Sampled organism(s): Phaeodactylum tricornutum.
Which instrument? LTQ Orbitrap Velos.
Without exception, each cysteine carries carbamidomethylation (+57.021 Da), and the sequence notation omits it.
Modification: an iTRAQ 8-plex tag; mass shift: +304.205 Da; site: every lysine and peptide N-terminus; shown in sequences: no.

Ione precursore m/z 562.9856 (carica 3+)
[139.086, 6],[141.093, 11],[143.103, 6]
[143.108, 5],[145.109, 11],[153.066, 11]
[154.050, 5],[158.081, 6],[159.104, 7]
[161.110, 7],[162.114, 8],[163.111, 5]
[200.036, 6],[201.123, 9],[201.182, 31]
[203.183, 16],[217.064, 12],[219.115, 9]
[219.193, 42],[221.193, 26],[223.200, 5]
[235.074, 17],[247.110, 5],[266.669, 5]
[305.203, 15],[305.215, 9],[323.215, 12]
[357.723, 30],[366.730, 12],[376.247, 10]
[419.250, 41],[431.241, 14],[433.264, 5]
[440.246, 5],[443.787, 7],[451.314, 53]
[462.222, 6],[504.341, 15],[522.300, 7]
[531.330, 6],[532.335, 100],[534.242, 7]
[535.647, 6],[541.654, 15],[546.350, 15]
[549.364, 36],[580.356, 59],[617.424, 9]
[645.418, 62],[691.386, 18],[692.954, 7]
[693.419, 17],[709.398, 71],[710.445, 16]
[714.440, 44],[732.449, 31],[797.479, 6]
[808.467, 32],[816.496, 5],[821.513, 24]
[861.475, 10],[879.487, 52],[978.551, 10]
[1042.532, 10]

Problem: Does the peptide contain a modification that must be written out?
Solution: Yes. To report: oxidation on M5.

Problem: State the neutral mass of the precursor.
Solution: Take the m/z, subtract 1.00728, multiply what remains by 3, and you get 1685.935 Da.

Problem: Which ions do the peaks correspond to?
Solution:
- y(1) +K, 451.314
- y(2) +E, 580.356
- y(3) +E, 709.398
- y(4) +V, 808.467
- y(6) +SM[+15.9949], 1042.532
- b(1) +N, 419.250
- b(2) +L, 532.335
- b(3) +L, 645.418
- b(4) +S, 732.449
- b(5) +M[+15.9949], 879.487
- b(6) +V, 978.551
- y(3)-H2O, 691.386
- b(4)-H2O, 714.440
- b(5)-H2O, 861.475
- a(2), 504.341
- a(3), 617.424
- precursor-CH4SO^3, 541.654
- internal LS, 201.123
- internal SM[+15.9949]-H2O, 217.064
- internal M[+15.9949]V-CO, 219.115
- internal SM[+15.9949], 235.074
- internal M[+15.9949]V, 247.110
- tag ion, 305.215

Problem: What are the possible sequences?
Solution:
  NLLSM[+15.9949]VEEK | 0.99

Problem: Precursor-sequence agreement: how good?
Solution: Calc. m/z 562.9901, error -7.9 ppm.

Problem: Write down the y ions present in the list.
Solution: y1, y2, y3, y4 and y6.